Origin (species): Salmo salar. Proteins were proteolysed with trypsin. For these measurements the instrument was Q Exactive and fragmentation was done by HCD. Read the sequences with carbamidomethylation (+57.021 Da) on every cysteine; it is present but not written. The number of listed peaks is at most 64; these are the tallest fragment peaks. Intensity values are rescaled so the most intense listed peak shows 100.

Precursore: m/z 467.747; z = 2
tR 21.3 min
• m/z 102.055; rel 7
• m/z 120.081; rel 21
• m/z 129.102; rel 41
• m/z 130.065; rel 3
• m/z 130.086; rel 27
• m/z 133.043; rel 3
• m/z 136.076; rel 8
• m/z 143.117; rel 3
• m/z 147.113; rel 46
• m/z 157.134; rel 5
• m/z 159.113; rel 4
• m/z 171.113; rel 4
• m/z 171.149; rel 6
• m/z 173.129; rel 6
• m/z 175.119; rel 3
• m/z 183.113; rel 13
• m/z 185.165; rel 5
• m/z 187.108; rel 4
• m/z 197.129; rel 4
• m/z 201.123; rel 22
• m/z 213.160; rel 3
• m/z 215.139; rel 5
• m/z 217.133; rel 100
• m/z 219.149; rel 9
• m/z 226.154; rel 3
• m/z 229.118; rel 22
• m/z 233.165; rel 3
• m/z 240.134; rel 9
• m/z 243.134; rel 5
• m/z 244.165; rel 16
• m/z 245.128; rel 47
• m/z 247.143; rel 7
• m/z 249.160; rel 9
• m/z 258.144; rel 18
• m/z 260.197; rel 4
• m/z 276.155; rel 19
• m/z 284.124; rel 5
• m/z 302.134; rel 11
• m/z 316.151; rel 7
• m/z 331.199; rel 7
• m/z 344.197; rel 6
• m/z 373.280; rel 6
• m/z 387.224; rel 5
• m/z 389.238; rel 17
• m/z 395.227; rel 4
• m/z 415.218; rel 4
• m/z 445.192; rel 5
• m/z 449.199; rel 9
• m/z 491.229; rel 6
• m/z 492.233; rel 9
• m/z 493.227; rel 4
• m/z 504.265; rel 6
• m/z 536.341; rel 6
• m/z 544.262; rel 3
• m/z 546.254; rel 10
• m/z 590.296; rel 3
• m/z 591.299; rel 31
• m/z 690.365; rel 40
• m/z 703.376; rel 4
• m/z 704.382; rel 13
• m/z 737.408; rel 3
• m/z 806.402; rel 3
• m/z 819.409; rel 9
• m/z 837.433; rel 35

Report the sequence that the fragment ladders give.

The precursor appears at m/z 467.747 with charge 2+; its neutral mass is 933.479 Da.

Reading the y ions from the C-terminus, with water plus a proton (19.018) as the start:
y1 147.113: +128.095 = K
y2 276.155: +129.042 = E
y3 389.238: +113.083 = L/I
y4 504.265: +115.027 = D
y5 591.299: +87.034 = S
y6 690.365: +99.066 = V
y7 837.433: +147.068 = F
MH+ minus the last y ion: 97.05 = P

For the b series, read from the N-terminus and start from a proton (1.007):
b2 245.128: +244.121 = a gap that may be F + P, or L/I + M (this step gives no order)
b3 344.197: +99.069 = V
b5 546.254: +202.057 = a gap that may be D + S (this step gives no order)
Interval from the last b ion to the full peptide (MH+ less H2O): 370.22 = a gap, left open

The matched sequence, PFVSDIEK, has a theoretical mass of 933.481 Da. The mass differences alone cannot distinguish L from I.

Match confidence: firm, 99%
Peak labels: 102.055 immonium E | 120.081 immonium F | 129.102 y1-18 | 130.086 y1-17 | 147.113 y1 | 159.113 internal VS-28 | 187.108 internal VS | 201.123 internal DI-28 | 215.139 internal IE-28 | 217.133 a2 | 219.149 internal FV-28 | 229.118 internal DI | 243.134 internal IE | 245.128 b2 | 247.143 internal FV | 258.144 y2-18 | 276.155 y2 | 284.124 internal VSD-18 | 302.134 internal VSD | 316.151 internal SDI | 344.197 b3 | 389.238 y3 | 415.218 internal VSDI | 445.192 internal SDIE | 449.199 internal FVSD | 504.265 y4 | 546.254 b5 | 591.299 y5 | 690.365 y6 | 837.433 y7